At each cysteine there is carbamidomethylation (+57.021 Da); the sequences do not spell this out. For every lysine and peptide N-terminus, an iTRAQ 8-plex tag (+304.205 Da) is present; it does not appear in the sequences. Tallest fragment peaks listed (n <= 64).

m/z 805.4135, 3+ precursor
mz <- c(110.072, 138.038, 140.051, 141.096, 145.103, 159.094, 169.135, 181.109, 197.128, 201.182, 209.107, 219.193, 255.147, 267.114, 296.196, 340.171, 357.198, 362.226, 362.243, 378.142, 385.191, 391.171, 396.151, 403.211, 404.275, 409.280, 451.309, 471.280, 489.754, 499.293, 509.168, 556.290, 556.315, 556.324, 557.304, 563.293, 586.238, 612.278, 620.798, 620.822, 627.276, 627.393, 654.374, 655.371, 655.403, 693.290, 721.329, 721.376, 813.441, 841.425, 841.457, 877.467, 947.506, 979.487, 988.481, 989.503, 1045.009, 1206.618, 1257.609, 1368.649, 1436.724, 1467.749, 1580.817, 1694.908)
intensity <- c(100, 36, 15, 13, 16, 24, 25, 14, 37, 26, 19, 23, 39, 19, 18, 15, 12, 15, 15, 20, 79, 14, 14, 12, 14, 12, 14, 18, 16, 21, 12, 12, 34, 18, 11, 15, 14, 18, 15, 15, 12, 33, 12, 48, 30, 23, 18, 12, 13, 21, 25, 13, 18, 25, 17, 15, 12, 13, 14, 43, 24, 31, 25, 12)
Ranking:
* GHGVWHFDQVLLHEEAHV, near certain
PTMs: only the fixed ones
Theoretical neutral mass: 2413.2234 Da
Precursor error: -2.0 ppm
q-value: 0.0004
What each peak is:
110.072	imm H
159.094	imm W
255.147	y2
378.142	int. HEE-18
396.151	int. HEE
499.293	b2
556.315	b3
563.293	b7^2
586.238	int. WHFD
620.822	b8^2
627.393	a4
655.371	b4
721.329	y6
841.457	b5
947.506	y8
1368.649	b9
1436.724	y12
1467.749	b10
1580.817	b11

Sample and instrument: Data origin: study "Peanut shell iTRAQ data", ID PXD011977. This sample is of Arachis hypogaea origin. Sample details: run type: fraction series; material: shell; extract: high-pH reversed-phase peptide fraction; itraq channels: mixed treatment conditions. The proteins underwent trypsin digestion. The instrument in this experiment was TripleTOF 5600.